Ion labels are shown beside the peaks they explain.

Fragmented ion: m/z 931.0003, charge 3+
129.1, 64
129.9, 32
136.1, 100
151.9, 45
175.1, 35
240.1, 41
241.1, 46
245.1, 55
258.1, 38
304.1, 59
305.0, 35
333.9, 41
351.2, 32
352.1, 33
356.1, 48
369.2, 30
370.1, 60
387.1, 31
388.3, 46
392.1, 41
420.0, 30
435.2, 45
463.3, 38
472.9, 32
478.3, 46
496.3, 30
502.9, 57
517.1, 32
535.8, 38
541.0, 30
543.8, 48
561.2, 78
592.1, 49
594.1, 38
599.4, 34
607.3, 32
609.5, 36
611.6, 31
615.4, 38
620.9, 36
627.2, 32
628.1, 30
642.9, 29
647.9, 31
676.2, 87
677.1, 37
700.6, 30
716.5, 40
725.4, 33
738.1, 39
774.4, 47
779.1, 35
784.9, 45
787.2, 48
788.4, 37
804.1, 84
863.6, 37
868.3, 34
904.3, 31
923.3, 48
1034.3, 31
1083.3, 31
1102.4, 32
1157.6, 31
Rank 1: none found
Measured neutral mass: 2789.979 Da

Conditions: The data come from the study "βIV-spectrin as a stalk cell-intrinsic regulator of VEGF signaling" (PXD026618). Sample origin: Mus musculus. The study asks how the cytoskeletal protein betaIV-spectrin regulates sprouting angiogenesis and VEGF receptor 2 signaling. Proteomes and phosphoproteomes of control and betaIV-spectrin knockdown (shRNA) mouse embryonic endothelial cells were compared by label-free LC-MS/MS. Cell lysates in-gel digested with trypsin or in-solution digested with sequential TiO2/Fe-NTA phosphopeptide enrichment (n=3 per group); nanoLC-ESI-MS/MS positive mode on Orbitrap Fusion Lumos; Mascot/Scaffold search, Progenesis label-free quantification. The sample: material: endothelial cells; extract: phosphopeptide enrichment, TiO2. Instrument used: Orbitrap Fusion Lumos. Fragments were measured at unit resolution, so match them within 0.5 m/z.